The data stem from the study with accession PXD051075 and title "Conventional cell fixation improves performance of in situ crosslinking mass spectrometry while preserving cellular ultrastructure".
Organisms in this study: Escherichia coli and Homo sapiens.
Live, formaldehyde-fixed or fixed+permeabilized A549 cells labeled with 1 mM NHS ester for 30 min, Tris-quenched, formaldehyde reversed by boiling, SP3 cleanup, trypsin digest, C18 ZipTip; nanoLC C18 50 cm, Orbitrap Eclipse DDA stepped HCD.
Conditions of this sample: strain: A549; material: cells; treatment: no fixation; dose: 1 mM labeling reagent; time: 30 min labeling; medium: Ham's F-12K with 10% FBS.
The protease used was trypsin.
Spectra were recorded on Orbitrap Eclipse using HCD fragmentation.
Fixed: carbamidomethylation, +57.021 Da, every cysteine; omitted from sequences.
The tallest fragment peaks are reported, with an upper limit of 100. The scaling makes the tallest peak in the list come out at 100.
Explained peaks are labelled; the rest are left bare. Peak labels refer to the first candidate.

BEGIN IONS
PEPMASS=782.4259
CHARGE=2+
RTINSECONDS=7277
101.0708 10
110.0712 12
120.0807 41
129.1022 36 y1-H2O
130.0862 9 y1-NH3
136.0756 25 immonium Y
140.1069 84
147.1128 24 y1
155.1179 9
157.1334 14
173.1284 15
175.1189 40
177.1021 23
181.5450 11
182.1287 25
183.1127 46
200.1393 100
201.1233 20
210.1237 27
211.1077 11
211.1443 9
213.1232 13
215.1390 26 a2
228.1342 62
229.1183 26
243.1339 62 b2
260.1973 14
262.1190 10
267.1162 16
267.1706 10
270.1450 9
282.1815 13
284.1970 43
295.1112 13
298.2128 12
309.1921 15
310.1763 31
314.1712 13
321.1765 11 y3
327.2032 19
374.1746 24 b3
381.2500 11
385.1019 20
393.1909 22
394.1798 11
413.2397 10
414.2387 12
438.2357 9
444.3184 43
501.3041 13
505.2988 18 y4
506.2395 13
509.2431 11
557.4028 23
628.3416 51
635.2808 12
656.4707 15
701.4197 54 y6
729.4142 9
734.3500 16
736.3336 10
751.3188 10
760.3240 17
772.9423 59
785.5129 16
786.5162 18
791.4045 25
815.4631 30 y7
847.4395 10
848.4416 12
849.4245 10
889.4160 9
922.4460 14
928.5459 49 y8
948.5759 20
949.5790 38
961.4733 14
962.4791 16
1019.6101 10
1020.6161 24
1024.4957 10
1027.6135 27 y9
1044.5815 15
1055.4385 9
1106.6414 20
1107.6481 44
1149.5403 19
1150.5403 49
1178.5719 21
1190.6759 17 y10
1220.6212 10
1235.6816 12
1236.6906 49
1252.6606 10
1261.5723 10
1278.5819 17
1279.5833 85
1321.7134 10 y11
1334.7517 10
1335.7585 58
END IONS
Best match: LEMYVLNPVK[Propionyl]SSK, 90%
Modifications: propionylation on K10 | Chemical formula: C71H118N16O21S | Share of listed intensity explained: 18% | Bond coverage: 9 of 12 | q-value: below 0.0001 | From protein: Microtubule-associated protein 1B (MAP1B, P46821) | Species: Homo sapiens